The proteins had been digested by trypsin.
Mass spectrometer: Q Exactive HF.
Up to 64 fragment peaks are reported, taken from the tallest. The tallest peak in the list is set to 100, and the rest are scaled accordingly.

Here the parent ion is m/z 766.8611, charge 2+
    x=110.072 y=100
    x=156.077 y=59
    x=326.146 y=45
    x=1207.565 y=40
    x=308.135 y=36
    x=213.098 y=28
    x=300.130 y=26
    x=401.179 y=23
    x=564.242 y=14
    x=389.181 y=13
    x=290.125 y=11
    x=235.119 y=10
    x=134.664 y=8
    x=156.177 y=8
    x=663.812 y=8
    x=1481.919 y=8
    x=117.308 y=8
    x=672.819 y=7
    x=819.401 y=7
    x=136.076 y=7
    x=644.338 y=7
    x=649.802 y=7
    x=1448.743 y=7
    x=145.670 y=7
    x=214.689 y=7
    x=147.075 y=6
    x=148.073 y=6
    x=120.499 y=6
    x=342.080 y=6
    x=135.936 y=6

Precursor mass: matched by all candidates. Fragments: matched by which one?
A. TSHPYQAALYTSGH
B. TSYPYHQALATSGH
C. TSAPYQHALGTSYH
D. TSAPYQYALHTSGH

Which one? A, TSHPYQAALYTSGH. Number of matched b and y ions: 9 for A, 5 for B, 3 for C and 5 for D.

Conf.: 99%
Ion assignments: 110.072 immonium H; 156.077 y1; 326.146 b3; 1207.565 y11; 308.135 b3-H2O; 213.098 y2; 300.130 y3; 401.179 y4; 564.242 y5; 389.181 int. PYQ; 235.119 int. HP; 663.812 y12-H2O++; 672.819 y12++; 819.401 y8; 136.076 immonium Y; 644.338 int. PYQAAL